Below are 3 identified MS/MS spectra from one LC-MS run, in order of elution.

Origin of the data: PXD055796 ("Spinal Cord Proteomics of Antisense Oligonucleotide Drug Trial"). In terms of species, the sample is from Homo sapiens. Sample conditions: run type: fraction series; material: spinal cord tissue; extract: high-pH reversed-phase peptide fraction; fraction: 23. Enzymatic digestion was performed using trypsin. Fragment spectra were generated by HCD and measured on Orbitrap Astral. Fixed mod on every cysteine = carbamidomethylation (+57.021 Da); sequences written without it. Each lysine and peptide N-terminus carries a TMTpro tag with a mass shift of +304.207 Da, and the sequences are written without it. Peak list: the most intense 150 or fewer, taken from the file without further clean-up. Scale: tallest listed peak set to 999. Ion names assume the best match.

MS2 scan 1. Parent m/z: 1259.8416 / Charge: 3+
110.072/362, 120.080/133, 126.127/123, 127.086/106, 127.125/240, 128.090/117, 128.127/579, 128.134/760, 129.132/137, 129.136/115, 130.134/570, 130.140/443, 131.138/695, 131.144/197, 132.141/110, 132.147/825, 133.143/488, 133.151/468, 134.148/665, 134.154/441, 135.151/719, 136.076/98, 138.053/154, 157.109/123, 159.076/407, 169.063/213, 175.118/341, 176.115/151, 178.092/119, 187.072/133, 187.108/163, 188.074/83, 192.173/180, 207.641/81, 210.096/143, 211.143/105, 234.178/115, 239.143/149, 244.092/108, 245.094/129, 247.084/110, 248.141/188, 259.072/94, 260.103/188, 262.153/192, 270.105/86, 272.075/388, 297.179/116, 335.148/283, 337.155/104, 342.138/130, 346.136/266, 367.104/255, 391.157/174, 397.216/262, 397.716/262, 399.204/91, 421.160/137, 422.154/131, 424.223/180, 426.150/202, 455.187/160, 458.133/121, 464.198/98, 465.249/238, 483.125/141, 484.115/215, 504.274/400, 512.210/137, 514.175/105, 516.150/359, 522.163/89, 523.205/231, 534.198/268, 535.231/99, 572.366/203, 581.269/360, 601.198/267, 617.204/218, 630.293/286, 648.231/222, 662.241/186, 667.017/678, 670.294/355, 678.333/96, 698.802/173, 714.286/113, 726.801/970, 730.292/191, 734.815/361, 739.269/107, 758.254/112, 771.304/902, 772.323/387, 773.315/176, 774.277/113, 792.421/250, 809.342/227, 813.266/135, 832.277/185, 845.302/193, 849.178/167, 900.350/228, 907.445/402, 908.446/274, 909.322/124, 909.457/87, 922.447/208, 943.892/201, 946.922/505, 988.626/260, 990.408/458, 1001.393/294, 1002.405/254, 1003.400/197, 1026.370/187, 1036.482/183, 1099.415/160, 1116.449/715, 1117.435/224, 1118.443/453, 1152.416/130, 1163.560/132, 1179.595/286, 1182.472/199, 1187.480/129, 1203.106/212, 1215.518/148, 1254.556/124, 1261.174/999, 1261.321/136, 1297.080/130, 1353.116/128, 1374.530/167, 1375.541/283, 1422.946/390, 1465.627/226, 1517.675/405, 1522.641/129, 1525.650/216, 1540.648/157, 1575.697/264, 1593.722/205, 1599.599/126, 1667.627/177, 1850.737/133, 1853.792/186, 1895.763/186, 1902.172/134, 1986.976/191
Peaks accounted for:
mz,ion
771.304,y6
132.147,reporter ion
128.134,reporter ion
135.151,reporter ion
131.138,reporter ion
134.148,reporter ion
128.127,reporter ion
130.134,reporter ion
133.143,reporter ion
133.151,reporter ion
130.140,reporter ion
134.154,reporter ion
907.445,b5
175.118,y1
1001.393,y8
335.148,y2
908.446,b5 13C
1002.405,y8 13C
792.421,b4
127.125,reporter ion
900.350,y7
1465.627,b10-H2O
131.144,reporter ion
1003.400,y8 13C2
1036.482,b6
1374.530,y11
1540.648,b11
129.132,reporter ion
120.080,F immonium
1522.641,b11-H2O
126.127,reporter ion
157.109,y1-H2O
129.136,reporter ion
714.286,y5
132.141,reporter ion
136.076,Y immonium
909.457,b5 13C2
Candidate: CVDIDECGTEGANCGADQFCVNTEGSYECR
P(correct): 0.90
Modifications: only the fixed ones | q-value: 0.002 | Source protein: Protein disulfide isomerase CRELD1 (CRELD1, Q96HD1) | Neutral mass: 3776.503 Da

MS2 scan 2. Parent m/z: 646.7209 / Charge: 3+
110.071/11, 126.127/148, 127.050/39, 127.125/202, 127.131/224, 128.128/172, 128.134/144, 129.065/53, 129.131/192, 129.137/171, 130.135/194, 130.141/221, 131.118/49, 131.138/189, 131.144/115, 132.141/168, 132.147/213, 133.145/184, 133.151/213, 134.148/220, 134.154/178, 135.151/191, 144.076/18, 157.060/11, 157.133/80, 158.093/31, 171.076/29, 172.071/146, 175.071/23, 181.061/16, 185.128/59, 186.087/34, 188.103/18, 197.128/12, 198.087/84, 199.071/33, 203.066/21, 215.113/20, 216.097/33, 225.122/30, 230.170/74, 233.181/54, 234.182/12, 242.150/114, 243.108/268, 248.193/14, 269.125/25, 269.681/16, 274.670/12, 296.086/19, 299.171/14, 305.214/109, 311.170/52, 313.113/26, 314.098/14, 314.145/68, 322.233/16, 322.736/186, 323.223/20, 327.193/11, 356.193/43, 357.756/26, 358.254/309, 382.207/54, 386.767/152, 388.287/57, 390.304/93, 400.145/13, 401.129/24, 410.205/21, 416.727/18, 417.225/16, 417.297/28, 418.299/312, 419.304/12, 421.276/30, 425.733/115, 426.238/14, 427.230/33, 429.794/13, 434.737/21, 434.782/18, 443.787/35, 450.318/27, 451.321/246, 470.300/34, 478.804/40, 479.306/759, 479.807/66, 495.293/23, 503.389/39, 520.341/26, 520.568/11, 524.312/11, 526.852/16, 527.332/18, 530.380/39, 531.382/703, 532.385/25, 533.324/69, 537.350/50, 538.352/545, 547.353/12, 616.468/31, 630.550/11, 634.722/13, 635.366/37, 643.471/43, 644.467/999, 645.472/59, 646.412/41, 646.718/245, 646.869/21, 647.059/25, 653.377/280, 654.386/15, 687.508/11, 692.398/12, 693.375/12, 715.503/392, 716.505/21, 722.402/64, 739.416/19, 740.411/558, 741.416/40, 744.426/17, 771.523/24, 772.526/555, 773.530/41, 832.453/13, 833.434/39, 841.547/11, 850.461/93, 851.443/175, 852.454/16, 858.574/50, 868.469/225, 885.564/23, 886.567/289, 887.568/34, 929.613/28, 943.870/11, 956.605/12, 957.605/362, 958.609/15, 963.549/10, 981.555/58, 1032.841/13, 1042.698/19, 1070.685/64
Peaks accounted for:
mz,ion
644.467,b3
531.382,b2
740.411,y4
772.526,b5
538.352,y2
715.503,b4
957.605,b7
418.299,b1
886.567,b6
653.377,y3
243.108,int AGN
451.321,y1
646.718,precursor(3+)
868.469,y5
127.131,reporter ion
130.141,reporter ion
134.148,reporter ion
132.147,reporter ion
133.151,reporter ion
127.125,reporter ion
130.135,reporter ion
129.131,reporter ion
135.151,reporter ion
131.138,reporter ion
133.145,reporter ion
134.154,reporter ion
851.443,y5-NH3
128.128,reporter ion
129.137,reporter ion
132.141,reporter ion
126.127,reporter ion
172.071,int GN
128.134,reporter ion
425.733,y5-H2O(2+)
131.144,reporter ion
242.150,int LQ
305.214,cleaved tag
850.461,y5-H2O
390.304,a1
198.087,int QS-H2O
157.133,int LA-CO
314.145,int AGNA
1070.685,b8
722.402,y4-H2O
185.128,int LA
645.472,b3 13C
981.555,y6
129.065,int AG
858.574,a6
356.193,int LAGN
773.530,b5 13C
741.416,y4 13C
503.389,a2
635.366,y3-H2O
186.087,int NA
887.568,b6 13C
427.230,int NALQ
216.097,int QS
158.093,int NA-CO
616.468,a3
929.613,a7
520.341,y2-H2O
532.385,b2 13C
647.059,precursor(3+) 13C
175.071,int SD-CO
203.066,int SD
716.505,b4 13C
434.737,y5(2+)
1042.698,a8
188.103,int QS-CO
144.076,int GN-CO
852.454,y5-NH3 13C
269.681,y2(2+)
958.609,b7 13C
654.386,y3 13C
426.238,y5-H2O(2+) 13C
299.171,int NAL
419.304,b1 13C
687.508,a4
327.193,y3(2+)
963.549,y6-H2O
Candidate: LILAGNALQSDSK
P(correct): 0.99
Modifications: only the fixed ones | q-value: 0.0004 | Source protein: Dystonin (DST, Q03001) | Neutral mass: 1937.141 Da

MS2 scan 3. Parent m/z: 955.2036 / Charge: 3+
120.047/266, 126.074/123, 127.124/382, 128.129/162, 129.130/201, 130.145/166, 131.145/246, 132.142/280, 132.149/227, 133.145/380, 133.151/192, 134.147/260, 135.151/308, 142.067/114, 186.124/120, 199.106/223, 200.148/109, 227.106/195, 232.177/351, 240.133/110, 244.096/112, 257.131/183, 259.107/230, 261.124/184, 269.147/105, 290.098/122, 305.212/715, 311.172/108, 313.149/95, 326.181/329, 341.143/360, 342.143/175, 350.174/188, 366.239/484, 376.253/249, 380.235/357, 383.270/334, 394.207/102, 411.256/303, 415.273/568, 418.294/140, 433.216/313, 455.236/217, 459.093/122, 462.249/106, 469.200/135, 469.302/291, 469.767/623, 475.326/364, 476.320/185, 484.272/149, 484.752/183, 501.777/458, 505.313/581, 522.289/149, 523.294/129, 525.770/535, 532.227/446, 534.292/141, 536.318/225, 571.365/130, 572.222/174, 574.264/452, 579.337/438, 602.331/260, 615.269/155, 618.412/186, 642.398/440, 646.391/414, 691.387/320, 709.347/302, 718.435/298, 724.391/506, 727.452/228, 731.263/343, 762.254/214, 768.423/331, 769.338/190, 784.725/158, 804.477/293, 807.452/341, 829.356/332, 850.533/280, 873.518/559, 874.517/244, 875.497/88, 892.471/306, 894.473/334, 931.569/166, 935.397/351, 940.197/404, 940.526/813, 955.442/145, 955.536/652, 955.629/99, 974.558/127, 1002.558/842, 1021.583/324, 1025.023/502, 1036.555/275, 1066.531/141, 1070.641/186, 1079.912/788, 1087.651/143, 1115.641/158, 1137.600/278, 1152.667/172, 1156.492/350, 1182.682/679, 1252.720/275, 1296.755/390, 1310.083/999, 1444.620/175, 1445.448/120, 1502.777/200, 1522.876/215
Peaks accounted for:
mz,ion
1002.558,b7
940.526,y8
1182.682,y10
873.518,b6
579.337,y5
646.391,b4
127.124,reporter ion
133.145,reporter ion
475.326,b2
326.181,y3-NH3
135.151,reporter ion
132.142,reporter ion
134.147,reporter ion
376.253,b1
131.145,reporter ion
874.517,b6 13C
132.149,reporter ion
1522.876,y13
129.130,reporter ion
133.151,reporter ion
130.145,reporter ion
128.129,reporter ion
1115.641,b8
1087.651,a8
974.558,a7
Candidate: AVGNINELPENILLELFTHVPAR
P(correct): 0.90
Modifications: only the fixed ones | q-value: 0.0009 | Source protein: F-box only protein 44 (FBXO44, Q9H4M3) | Neutral mass: 2862.589 Da